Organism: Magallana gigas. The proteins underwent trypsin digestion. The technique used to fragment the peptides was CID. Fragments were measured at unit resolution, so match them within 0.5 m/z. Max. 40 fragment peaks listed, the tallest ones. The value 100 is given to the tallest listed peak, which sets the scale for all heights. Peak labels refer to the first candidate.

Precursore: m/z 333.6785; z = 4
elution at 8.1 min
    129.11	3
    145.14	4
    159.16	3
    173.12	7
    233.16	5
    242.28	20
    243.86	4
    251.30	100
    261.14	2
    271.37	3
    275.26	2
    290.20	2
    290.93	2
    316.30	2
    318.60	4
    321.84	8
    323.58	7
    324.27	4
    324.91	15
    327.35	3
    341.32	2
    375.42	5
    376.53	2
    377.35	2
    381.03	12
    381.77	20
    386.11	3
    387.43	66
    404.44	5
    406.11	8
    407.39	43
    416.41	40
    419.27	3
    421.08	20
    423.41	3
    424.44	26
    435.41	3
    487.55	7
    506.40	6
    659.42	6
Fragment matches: 159.16 -> immonium W | 173.12 -> b2 | 251.30 -> y4^2 | 341.32 -> b3-H2O | 387.43 -> y10^3 or y3-NH3 | 404.44 -> y3 | 407.39 -> b8-H2O^2 | 416.41 -> b4 or b8^2 | 421.08 -> y11^3 | 423.41 -> y7^2
Sequence: ATWGATKDPEKK
Confidence in the match: 99%
Chemical formula: C59H94N16O19
Calculated mass: 1330.6881 Da
Precursor error: -2.4 ppm
Share of listed intensity explained: 60%
Backbone bonds with an ion: 5 of 11